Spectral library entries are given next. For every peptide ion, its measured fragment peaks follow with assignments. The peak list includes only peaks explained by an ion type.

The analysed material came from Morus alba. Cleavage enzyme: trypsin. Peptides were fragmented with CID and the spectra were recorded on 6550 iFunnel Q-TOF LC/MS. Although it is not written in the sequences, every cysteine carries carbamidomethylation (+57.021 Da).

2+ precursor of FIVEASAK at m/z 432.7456
x=72.080 y=4 imm(V)
x=86.096 y=30 imm(L/I)
x=120.080 y=34 imm(F)
x=147.110 y=6 y(1)
x=159.075 y=1 int(AS)
x=218.149 y=4 y(2)
x=229.119 y=8 int(VE)
x=233.163 y=95 a(2)
x=261.160 y=49 b(2)
x=305.178 y=3 y(3)
x=360.225 y=2 b(3)
x=424.232 y=2 prec-NH3^2
x=489.279 y=2 b(4)
x=505.260 y=9 y(5)
x=604.328 y=100 y(6)
x=717.417 y=8 y(7)
Probability: 99%

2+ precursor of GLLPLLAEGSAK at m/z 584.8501
x=70.064 y=19 imm(P)
x=84.081 y=3 imm(K-NH3)
x=86.096 y=100 imm(L/I)
x=143.117 y=6 a(2)
x=171.112 y=25 b(2)
x=183.149 y=5 int(LP-CO)
x=211.143 y=6 int(LP)
x=284.195 y=21 b(3)
x=305.179 y=5 y(3)
x=324.228 y=4 int(LLP)
x=362.201 y=6 y(4)
x=381.247 y=5 b(4)
x=434.247 y=3 y(9)-H2O^2
x=443.255 y=52 y(9)^2
x=491.244 y=8 y(5)
x=499.794 y=13 y(10)^2
x=562.279 y=12 y(6)
x=675.360 y=11 y(7)
x=788.438 y=4 y(8)
x=885.502 y=48 y(9)
Probability: 99%